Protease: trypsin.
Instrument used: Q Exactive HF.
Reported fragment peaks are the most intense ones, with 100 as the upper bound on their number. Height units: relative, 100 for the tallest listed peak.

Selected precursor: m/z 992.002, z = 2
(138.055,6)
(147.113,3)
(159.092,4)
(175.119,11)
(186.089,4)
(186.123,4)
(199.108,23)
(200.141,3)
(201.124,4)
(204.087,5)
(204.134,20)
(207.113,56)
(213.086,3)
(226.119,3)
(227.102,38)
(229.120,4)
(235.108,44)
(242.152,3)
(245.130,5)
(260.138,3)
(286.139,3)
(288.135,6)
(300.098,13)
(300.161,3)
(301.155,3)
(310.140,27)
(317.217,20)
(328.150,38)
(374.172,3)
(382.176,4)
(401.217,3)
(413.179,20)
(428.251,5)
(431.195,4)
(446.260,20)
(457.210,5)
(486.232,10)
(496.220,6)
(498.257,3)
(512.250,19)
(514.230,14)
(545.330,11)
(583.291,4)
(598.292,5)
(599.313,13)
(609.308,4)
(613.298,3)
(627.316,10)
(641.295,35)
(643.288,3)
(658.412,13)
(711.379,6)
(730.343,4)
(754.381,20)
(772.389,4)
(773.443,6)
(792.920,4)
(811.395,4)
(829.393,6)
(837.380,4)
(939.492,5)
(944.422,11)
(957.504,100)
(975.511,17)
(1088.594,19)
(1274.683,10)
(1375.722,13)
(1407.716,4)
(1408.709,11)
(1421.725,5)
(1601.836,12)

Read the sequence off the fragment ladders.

The 2+ precursor ion, m/z 992.002, has neutral mass 1981.989 Da.

y ladder, starting at 19.018 for water plus a proton, read from the C-terminus:
y1 147.113: +128.095 = K
y2 204.134: +57.021 = G
y3 317.217: +113.083 = L/I
y4 446.260: +129.043 = E
y5 545.330: +99.070 = V
y6 658.412: +113.082 = L/I
y7 773.443: +115.031 = D
y? 975.511: +202.068 = maybe A + M, or D + S; order not shown
y? 1088.594: +113.083 = L/I
y? 1274.683: +186.089 = W
y? 1375.722: +101.039 = T
y? 1601.836: +226.114 = maybe E + P; order not shown
Intact peptide (MH+) less the final y ion: 381.16 = residues not identified by this step

b series, N-terminal residue first, counted from a proton (1.007):
b2 235.108: +234.101 = maybe A + Y, or F + S, or H + P; order not shown
b3 382.176: +147.068 = F

Together the steps give [gap 234.101]F[gap 226.114]TWL[gap 202.068]DLVELGK, with each open stretch written as its mass. Leu and Ile weigh the same, so both are written L.

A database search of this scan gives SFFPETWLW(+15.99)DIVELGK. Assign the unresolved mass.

234.101 = SF (calculated 234.100)
226.114 = PE (calculated 226.095)
202.068 = W(+15.99) (calculated 202.074)
Peptide mass: 1981.983 Da (calculated).

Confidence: fairly confident, 90%
Ions assigned: 147.113 -> y1, 159.092 -> immonium W, 186.123 -> y2-H2O, 199.108 -> internal-PE-CO, 201.124 -> internal-DI-CO, 204.134 -> y2, 207.113 -> a2, 227.102 -> internal-PE, 229.120 -> internal-DI, 235.108 -> b2, 245.130 -> internal-FP, 260.138 -> internal-TW-CO, 288.135 -> internal-TW, 310.140 -> internal-PET-H2O, 317.217 -> y3, 328.150 -> internal-PET, 374.172 -> internal-FPE, 382.176 -> b3, 401.217 -> internal-TWL, 428.251 -> y4-H2O, 431.195 -> internal-LW(+15.99)D, 446.260 -> y4, 514.230 -> internal-PETW, 545.330 -> y5, 627.316 -> internal-PETWL, 658.412 -> y6, 773.443 -> y7, 957.504 -> y8-H2O, 975.511 -> y8, 1088.594 -> y9, 1274.683 -> y10, 1375.722 -> y11, 1601.836 -> y13